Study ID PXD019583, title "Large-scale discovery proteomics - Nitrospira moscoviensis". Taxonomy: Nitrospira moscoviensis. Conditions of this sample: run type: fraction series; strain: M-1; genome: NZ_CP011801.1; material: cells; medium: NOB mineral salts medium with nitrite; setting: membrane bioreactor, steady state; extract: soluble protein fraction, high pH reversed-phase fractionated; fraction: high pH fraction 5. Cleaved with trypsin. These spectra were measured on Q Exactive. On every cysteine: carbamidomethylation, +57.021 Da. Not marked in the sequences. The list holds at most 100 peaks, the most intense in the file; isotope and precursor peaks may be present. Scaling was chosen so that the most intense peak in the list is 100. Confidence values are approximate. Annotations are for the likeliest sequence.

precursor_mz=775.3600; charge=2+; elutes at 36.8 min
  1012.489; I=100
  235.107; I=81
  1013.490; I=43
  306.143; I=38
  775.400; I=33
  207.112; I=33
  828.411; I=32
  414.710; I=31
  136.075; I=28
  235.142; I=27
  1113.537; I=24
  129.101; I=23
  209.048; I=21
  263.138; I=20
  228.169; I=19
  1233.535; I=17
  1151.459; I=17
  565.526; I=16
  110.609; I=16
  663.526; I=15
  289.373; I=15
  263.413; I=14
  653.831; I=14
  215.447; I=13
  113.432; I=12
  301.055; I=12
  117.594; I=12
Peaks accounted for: y(7) (828.411), y(7)^2 (414.710), y(9) (1012.489), y(10) (1113.537), b(2) (235.107), b(3) (306.143), a(2) (207.112), immonium Y (136.075), y(9) 13C (1013.490)
Peptide: AYAMTPSPSFGHQR
Probability: 90%
Elemental formula: C68H100N20O20S; Error: -5.7 ppm; Bonds covered: 5 of 13; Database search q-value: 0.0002